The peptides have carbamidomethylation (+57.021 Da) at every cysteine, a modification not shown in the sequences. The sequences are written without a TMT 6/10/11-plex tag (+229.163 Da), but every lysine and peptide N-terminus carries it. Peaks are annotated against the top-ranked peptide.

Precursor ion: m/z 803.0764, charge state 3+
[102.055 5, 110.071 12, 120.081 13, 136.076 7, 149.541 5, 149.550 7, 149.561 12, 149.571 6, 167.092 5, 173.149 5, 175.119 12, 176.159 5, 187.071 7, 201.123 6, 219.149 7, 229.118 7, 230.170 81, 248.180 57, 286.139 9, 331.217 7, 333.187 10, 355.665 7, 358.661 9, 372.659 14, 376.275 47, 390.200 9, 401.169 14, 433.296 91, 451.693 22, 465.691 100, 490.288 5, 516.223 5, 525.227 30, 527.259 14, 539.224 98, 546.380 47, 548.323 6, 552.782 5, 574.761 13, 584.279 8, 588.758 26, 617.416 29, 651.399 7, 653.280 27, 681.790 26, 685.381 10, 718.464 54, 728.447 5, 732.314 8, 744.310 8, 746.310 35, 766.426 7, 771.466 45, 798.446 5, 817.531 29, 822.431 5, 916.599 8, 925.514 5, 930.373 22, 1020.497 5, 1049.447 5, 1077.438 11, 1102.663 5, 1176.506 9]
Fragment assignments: 102.055 -> immonium E; 110.071 -> immonium H; 120.081 -> immonium F; 187.071 -> int(GE); 201.123 -> int(VT); 229.118 -> int(VE); 230.170 -> whole tag; 286.139 -> int(VEG); 372.659 -> b4++; 376.275 -> y1; 390.200 -> b1; 401.169 -> b5++; 433.296 -> y2; 465.691 -> b6++; 527.259 -> b2; 539.224 -> b7++; 546.380 -> y3; 584.279 -> b3; 588.758 -> b8++; 617.416 -> y4; 653.280 -> b9++; 681.790 -> b10++; 718.464 -> y5; 744.310 -> b4; 746.310 -> b11++; 817.531 -> y6; 916.599 -> y7; 930.373 -> b6; 1049.447 -> a7; 1077.438 -> b7; 1102.663 -> y9; 1176.506 -> b8
Proposed peptide: CHGCGEFVEGEVVTALGK
ID confidence: 0.99
Elemental formula: C98[13C]8H169N25[15N]2O32S2 | Mass error: -0.2 ppm | Matched intensity: 71% | Backbone bonds with an ion: 17 of 17 | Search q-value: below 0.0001

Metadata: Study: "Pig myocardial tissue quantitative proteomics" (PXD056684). The specimen is from Sus scrofa domesticus. Recorded for this sample: strain: Large White; material: myocardial tissue. Proteolysis was carried out with trypsin. Spectra from Orbitrap Fusion, fragmentation method HCD.